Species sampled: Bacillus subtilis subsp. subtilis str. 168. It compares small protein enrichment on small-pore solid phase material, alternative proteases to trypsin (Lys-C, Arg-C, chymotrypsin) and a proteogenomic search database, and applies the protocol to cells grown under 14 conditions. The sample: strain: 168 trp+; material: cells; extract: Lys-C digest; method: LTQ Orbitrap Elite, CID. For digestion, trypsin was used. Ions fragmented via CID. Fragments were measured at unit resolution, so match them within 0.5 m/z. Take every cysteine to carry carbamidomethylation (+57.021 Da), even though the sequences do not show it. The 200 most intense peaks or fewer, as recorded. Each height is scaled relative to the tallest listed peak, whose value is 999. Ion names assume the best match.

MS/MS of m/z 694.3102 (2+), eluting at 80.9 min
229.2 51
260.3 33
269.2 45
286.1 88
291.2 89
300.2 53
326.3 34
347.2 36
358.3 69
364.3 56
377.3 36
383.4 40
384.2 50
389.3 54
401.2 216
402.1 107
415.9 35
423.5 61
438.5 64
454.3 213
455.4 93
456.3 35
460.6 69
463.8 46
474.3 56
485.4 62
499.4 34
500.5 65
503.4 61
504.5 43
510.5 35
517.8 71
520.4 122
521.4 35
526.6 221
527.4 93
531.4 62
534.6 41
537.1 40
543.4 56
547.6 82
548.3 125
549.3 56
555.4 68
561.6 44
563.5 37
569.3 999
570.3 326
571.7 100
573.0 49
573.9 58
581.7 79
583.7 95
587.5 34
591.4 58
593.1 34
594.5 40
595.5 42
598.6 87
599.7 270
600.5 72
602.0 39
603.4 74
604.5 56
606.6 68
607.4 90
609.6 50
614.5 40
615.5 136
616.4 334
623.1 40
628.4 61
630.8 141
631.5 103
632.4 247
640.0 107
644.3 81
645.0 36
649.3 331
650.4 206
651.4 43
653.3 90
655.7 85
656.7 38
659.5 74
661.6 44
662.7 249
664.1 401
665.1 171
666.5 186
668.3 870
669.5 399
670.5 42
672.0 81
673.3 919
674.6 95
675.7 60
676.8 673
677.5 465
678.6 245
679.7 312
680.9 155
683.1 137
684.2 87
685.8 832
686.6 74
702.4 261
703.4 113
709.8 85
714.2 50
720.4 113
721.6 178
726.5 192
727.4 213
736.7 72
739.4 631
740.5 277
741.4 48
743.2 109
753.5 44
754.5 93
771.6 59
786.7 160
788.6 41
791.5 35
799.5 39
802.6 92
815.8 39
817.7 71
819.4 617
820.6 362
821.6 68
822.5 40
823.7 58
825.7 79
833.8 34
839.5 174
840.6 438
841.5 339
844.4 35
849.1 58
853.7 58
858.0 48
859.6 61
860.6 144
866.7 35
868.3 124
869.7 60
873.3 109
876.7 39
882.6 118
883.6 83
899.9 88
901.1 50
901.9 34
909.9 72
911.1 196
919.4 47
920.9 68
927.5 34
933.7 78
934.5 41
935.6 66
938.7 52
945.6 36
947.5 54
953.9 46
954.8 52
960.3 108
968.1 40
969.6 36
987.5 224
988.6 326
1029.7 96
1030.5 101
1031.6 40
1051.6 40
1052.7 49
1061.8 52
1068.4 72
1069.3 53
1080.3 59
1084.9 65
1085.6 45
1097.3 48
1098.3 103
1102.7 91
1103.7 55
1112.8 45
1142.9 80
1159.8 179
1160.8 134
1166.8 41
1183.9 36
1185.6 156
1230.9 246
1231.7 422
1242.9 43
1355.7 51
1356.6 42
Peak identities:
291.2 y3 +SGK
454.3 y4 +Y
569.3 y5 +D
668.3 y6 +V
739.4 y7 +A
840.6 y8 +T
987.5 y9 +F
229.2 b2 +[Carbamyl]-NA
286.1 b3 +G
401.2 b4 +D
548.3 b5 +F
649.3 b6 +T
720.4 b7 +A
819.4 b8 +V
269.2 b3-NH3
384.2 b4-NH3
632.4 b6-NH3
702.4 b7-H2O
520.4 a5
685.8 precursor-H2O²⁺
549.3 b5 isotope
570.3 y5 isotope
669.5 y6 isotope
703.4 b7-H2O isotope
740.5 y7 isotope
820.6 b8 isotope
Putative peptide: [Carbamyl]-NAGDFTAVDYSGK, high
Formula: C59H86N16O23 | Monoisotopic mass: 1386.6052 Da | Precursor mass error: +0.5 ppm | Backbone bonds with an ion: 9 of 12 | From protein: Transketolase (tkt, P45694) | Protein positions: 391-403